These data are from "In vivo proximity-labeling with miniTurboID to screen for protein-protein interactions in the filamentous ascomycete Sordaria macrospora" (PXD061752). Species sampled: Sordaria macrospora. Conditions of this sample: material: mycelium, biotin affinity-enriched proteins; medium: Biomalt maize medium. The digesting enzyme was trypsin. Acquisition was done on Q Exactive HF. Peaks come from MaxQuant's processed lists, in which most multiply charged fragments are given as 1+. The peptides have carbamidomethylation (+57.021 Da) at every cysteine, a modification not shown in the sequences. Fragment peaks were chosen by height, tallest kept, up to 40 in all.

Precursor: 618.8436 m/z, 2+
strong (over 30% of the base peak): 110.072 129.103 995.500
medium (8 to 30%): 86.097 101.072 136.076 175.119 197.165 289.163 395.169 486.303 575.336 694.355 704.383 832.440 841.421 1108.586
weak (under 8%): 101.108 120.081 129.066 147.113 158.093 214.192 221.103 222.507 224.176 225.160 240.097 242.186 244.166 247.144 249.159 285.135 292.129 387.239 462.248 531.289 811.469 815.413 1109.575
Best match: KLYQELGMVR
Confidence in the match: 99%
PTMs: none
Intensity explained: 38%
Backbone bonds with an ion: 6 of 9
Measured neutral mass: 1235.673 Da
Residues the ladder does not order: Y3-Q4, G7-V9
What each peak is:
175.119	y1
462.248	y4
575.336	y5
704.383	y6
995.500	y8
1108.586	y9
242.186	b2
158.093	y1-17
815.413	y7-17
224.176	b2-18
225.160	b2-17
387.239	b3-18
101.108	a1
214.192	a2
86.097	L/I immonium
101.072	Q immonium
136.076	Y immonium